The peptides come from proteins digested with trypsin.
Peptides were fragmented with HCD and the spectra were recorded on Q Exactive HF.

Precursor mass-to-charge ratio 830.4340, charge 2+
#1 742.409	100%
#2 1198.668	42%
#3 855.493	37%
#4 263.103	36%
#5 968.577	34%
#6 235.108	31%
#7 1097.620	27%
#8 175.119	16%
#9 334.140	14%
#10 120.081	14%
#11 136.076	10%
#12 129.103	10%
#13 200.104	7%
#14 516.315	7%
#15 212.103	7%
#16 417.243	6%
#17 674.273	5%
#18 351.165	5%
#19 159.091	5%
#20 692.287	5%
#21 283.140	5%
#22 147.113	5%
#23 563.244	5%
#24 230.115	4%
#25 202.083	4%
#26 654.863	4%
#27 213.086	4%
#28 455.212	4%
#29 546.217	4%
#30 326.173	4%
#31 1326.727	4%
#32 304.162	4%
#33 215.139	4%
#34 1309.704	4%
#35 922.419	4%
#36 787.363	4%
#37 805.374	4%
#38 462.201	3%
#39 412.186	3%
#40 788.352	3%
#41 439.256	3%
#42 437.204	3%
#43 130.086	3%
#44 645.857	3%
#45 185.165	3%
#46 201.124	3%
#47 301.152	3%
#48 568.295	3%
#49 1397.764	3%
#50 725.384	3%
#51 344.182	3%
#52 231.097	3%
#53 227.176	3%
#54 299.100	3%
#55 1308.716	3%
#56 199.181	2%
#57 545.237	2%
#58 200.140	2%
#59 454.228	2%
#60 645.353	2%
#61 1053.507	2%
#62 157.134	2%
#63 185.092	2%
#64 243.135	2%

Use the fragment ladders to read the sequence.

The precursor ion (m/z 830.4340, charge 2+) has a neutral mass of 1658.853 Da.

The y ions, taken from the C-terminus, build up from water plus a proton (19.018):
y1 175.119: +156.101 = R
y2 304.162: +129.043 = E
y3 417.243: +113.081 = L/I
y4 516.315: +99.072 = V
y5 645.353: +129.038 = E
y6 742.409: +97.056 = P
y7 855.493: +113.084 = L/I
y8 968.577: +113.084 = L/I
y9 1097.620: +129.043 = E
y10 1198.668: +101.048 = T
y11 1326.727: +128.059 = Q
y12 1397.764: +71.037 = A
MH+ - last y ion: 262.10 = maybe D + F, or M + M; order not shown

b ions, from the N-terminus, starting at a proton (1.007):
b2 263.103: +262.096 = maybe D + F, or M + M; order not shown
b3 334.140: +71.037 = A
b4 462.201: +128.061 = Q
b5 563.244: +101.043 = T
b6 692.287: +129.043 = E
b7 805.374: +113.087 = L/I

Reading, N- to C-terminus: [gap 262.096]AQTELLPEVLER (unresolved stretches are given as masses). Leu and Ile weigh the same, so both are written L.

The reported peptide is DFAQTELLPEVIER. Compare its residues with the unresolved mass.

262.096 = DF (calculated 262.095)
Whole peptide: calculated 1658.852 Da, measured 1658.853.

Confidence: 99%
Peak annotations: y1 = 175.119, y2 = 304.162, y3 = 417.243, y4 = 516.315, y5 = 645.353, y6 = 742.409, y7 = 855.493, y8 = 968.577, y9 = 1097.620, y10 = 1198.668, y11 = 1326.727, y12 = 1397.764, b2 = 263.103, b3 = 334.140, b4 = 462.201, b5 = 563.244, b6 = 692.287, b7 = 805.374, y6-NH3 = 725.384, y11-H2O = 1308.716, y11-NH3 = 1309.704, y11-H2O^2 = 654.863, b5-H2O = 545.237, b5-NH3 = 546.217, b6-H2O = 674.273, b7-H2O = 787.363, b7-NH3 = 788.352, a2 = 235.108, int LL-CO = 199.181, int AQ = 200.104, int QT-H2O = 212.103, int TE-H2O = 213.086, int EL-CO = 215.139, int LL = 227.176, int QT = 230.115, int TE = 231.097, int EL = 243.135, int AQT-H2O = 283.140, int AQT = 301.152, int PEV = 326.173, int TEL = 344.182, int LPEV = 439.256, int PEVIE = 568.295, F immonium = 120.081